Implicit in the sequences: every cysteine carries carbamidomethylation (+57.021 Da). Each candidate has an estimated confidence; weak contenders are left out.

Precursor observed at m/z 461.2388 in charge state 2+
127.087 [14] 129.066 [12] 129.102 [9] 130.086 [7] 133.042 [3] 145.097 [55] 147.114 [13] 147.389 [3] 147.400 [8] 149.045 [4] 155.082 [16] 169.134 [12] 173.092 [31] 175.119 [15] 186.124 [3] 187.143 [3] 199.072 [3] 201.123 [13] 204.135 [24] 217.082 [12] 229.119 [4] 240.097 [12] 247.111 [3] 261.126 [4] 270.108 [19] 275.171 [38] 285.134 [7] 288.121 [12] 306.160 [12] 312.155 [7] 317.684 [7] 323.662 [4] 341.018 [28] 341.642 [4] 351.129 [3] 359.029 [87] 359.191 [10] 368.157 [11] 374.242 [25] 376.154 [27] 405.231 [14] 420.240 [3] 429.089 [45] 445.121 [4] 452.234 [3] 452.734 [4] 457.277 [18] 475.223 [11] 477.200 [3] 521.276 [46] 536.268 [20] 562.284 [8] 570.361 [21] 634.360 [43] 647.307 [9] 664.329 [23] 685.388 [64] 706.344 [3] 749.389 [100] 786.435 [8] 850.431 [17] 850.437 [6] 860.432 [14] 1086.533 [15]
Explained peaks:
y(1) +K: 147.114
y(2) +G: 204.135
y(3) +A: 275.171
y(4) +V: 374.242
y(5) +M(ox): 521.276
y(6) +I: 634.360
y(6)²⁺: 317.684
y(7) +D: 749.389
y(8) +T: 850.437
b(2) +AT: 173.092
b(3) +D: 288.121
b(6) +IM(ox)V: 647.307
y(1)-H2O: 129.102
y(1)-NH3: 130.086
y(2)-H2O: 186.124
y(5)-CH4SO: 457.277
y(6)-CH4SO: 570.361
y(7)-CH4SO: 685.388
y(8)-CH4SO: 786.435
b(2)-H2O: 155.082
b(3)-H2O: 270.108
a(2): 145.097
precursor-H2O²⁺: 452.234
internal-AG: 129.066
internal-TD-H2O: 199.072
internal-DI-CO: 201.123
internal-TD: 217.082
internal-DI: 229.119
internal-M(ox)V: 247.111
internal-IM(ox): 261.126
internal-DIM(ox): 376.154
internal-DIM(ox)V: 475.223
internal-TDIM(ox): 477.200
precursor-H2O²⁺ 13C: 452.734
Shortlist:
1. ATDIM(ox)VAGK (confidence 99%)
Mods: oxidation on M5
Theoretical neutral mass: 920.4637 Da
Explained intensity: 62%
Cleavages seen: 8 of 8
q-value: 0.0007
Precursor neutral mass: 920.463 Da

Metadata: Organisms in this study: Spodoptera frugiperda and Trichoplusia ni. Experimental condition: strain: High Five; material: cells; extract: tryptic peptides, high pH reversed-phase prefractionated; method: MaxQuant Andromeda peak list, HCD FTMS. Proteins were subjected to digestion with trypsin. The peak lists were processed by MaxQuant, which moves fragments of known charge to their 1+ m/z.